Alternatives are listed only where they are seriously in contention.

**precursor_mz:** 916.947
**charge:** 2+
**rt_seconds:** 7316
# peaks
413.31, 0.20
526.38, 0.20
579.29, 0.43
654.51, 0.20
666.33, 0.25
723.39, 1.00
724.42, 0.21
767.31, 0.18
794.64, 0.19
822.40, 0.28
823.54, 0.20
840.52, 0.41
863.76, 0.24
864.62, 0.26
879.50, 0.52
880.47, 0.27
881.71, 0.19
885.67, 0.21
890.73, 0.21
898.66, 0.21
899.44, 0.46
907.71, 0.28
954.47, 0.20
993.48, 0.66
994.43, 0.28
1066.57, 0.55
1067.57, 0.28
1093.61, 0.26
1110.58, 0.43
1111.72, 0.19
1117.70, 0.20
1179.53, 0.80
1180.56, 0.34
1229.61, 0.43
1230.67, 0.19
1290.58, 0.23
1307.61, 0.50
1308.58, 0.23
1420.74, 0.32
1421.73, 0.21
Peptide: GLEIIQWNGVGSN[+0.9840]GMEK, 0.90
Modified residues: deamidation on N13
Formula: C79H125N21O27S
Calculated mass: 1831.8774 Da
Bonds covered: 9 of 16
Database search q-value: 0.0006
Annotation: 413.31 (b4), 526.38 (b5), 579.29 (y5), 654.51 (b6 or y12++), 666.33 (y6), 723.39 (y7), 724.42 (y7 isotope), 822.40 (y8), 840.52 (b7), 879.50 (y9), 880.47 (y9 isotope), 954.47 (b8), 993.48 (y10), 994.43 (y10 isotope), 1093.61 (b10-NH3), 1110.58 (b10), 1111.72 (b10 isotope), 1179.53 (y11), 1180.56 (y11 isotope), 1290.58 (y12-NH3), 1307.61 (y12), 1308.58 (y12 isotope), 1420.74 (y13), 1421.73 (y13 isotope)

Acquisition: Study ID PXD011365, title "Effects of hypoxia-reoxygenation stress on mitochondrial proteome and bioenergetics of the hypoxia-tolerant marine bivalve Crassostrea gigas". The material is from Magallana gigas. Sample details: material: gill mitochondria; extract: phosphoprotein-enriched mitochondrial proteins. Digestion: trypsin. Fragmentation = CID. The fragment scans are low resolution (about ±0.5 m/z).